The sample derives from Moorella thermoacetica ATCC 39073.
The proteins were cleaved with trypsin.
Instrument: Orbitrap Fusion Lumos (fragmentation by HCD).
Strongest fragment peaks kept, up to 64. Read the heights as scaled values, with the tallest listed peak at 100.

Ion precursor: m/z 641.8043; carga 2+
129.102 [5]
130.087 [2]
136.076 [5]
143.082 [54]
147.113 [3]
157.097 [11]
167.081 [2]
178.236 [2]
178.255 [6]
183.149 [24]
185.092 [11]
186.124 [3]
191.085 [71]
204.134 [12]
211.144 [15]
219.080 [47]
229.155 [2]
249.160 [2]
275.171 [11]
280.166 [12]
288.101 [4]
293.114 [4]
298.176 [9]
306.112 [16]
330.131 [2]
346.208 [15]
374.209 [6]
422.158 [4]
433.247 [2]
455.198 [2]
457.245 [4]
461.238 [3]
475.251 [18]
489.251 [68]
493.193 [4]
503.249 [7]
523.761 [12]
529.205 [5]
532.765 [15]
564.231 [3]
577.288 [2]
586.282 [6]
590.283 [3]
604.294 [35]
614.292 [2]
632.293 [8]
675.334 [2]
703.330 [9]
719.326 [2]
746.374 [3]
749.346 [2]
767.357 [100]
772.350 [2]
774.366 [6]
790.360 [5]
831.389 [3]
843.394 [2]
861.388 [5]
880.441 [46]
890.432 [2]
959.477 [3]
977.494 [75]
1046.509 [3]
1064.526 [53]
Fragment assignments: y7 = 767.357, y9 = 977.494, a2 = 191.085, y9^2 = 489.251, internal AA = 143.082, y10 = 1064.526, b2 = 219.080, y8 = 880.441, y6 = 604.294, internal PL-CO = 183.149, y5 = 475.251, b3 = 306.112, y4 = 346.208, internal PL = 211.144, y10^2 = 532.765, y2 = 204.134, internal SPL-H2O = 280.166, y10-H2O^2 = 523.761, y3 = 275.171, internal SP = 185.092, internal SP-CO = 157.097, internal PLYEEA = 703.330, internal SPL = 298.176, internal PLYEE = 632.293, internal PLYE = 503.249, internal PLY = 374.209, y6-H2O = 586.282, y1-H2O = 129.102, Y immonium = 136.076, internal YE = 293.114, internal YEEA = 493.193, y5-H2O = 457.245, internal YEE = 422.158, b3-H2O = 288.101, y1 = 147.113, y10-H2O = 1046.509, internal SPLY = 461.238, y2-H2O = 186.124, y9-H2O = 959.477, y7-H2O = 749.346, y1-NH3 = 130.087, internal SP-H2O = 167.081, internal EEA = 330.131
Sequence: SMSPLYEEAAGK
Estimated probability: 99%
Runners-up: none close
Theoretical neutral mass: 1281.5911 Da | Error: +2.3 ppm | Explained intensity: 93% | Cleavages seen: 10 of 11 | Stretches of unproven order: S1-M2